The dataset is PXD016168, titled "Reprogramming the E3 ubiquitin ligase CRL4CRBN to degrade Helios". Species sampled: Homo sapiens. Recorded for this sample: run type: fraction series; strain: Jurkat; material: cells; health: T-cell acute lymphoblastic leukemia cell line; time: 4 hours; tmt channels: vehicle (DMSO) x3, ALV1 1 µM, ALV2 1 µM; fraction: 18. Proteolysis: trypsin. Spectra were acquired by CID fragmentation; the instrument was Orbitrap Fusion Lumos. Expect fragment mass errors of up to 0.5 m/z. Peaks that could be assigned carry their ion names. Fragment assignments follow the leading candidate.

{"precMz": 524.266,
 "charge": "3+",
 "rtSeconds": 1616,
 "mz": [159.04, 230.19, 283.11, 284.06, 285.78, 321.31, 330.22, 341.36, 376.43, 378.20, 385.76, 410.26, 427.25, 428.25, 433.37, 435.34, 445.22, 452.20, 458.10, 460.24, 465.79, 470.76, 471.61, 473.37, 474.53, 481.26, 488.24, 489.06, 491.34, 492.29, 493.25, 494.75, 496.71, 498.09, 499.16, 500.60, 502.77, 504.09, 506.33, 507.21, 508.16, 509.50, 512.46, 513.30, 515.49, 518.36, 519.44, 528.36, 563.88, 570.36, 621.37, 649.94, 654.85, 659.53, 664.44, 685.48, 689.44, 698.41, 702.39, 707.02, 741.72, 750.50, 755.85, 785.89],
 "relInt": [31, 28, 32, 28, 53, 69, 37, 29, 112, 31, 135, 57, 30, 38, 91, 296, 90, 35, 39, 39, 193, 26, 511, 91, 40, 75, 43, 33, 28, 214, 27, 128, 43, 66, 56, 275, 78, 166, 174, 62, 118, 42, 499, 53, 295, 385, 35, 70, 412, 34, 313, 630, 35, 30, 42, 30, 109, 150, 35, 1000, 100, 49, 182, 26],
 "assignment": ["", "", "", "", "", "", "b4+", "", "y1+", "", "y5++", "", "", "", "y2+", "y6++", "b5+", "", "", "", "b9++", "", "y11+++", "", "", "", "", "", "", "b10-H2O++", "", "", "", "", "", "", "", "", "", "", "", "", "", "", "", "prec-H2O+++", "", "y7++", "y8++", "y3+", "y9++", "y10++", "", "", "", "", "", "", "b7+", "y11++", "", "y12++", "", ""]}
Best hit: ASNGDAWVEAHGK(tmt), confident, 99%
Monoisotopic mass: 1569.7739 Da
Share of listed intensity explained: 56%
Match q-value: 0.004
Organism: Homo sapiens
Observed mass: 1569.776 Da
Residues the ladder does not order: none